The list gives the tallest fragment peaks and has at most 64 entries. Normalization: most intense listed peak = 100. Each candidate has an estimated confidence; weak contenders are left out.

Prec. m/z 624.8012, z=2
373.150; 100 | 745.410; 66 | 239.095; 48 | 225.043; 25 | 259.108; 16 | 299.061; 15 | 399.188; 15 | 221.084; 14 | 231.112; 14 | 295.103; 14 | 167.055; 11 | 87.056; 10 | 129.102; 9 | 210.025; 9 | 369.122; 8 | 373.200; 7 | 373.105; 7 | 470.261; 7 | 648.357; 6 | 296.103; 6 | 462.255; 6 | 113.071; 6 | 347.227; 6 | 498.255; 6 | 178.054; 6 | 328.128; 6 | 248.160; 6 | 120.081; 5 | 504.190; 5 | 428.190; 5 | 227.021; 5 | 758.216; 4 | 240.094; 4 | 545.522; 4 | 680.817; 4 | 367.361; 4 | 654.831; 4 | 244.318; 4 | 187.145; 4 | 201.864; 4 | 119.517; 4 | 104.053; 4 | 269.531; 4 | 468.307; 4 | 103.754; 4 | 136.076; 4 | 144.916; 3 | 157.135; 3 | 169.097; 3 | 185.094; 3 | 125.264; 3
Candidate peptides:
- [Gln->pyro-Glu]-QFNMPSVDVTK	99%
Calculated mass: 1247.5856 Da
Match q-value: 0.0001
Measured neutral mass: 1247.588 Da
Order not shown by the fragments: Q1-F2, S6-V7, T10-K11
Peak annotations:
373.150; 100 <b(3)> | 745.410; 66 <y(7)> | 239.095; 48 <?> | 225.043; 25 <?> | 259.108; 16 <b(2)> | 299.061; 15 <?> | 399.188; 15 <int PSVD> | 221.084; 14 <?> | 231.112; 14 <a(2)> | 295.103; 14 <?> | 167.055; 11 <?> | 87.056; 10 <imm(N)> | 129.102; 9 <y(1)-H2O> | 210.025; 9 <?> | 369.122; 8 <?> | 373.200; 7 <?> | 373.105; 7 <?> | 470.261; 7 <?> | 648.357; 6 <y(6)> | 296.103; 6 <?> | 462.255; 6 <y(4)> | 113.071; 6 <?> | 347.227; 6 <y(3)> | 498.255; 6 <int PSVDV> | 178.054; 6 <?> | 328.128; 6 <?> | 248.160; 6 <y(2)> | 120.081; 5 <imm(F)> | 504.190; 5 <b(4)> | 428.190; 5 <?> | 227.021; 5 <?> | 758.216; 4 <?> | 240.094; 4 <?> | 545.522; 4 <?> | 680.817; 4 <?> | 367.361; 4 <?> | 654.831; 4 <?> | 244.318; 4 <?> | 187.145; 4 <?> | 201.864; 4 <?> | 119.517; 4 <?> | 104.053; 4 <imm(M)> | 269.531; 4 <?> | 468.307; 4 <?> | 103.754; 4 <?> | 136.076; 4 <?> | 144.916; 3 <?> | 157.135; 3 <?> | 169.097; 3 <?> | 185.094; 3 <int PS> | 125.264; 3 <?>

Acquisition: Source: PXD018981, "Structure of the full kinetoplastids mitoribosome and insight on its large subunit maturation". Species in the dataset: Leishmania tarentolae and Trypanosoma cruzi cruzi. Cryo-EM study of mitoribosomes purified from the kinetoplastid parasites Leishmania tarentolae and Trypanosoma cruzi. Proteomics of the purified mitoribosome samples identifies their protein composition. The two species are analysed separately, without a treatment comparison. The digesting enzyme was trypsin. Instrument = Q Exactive.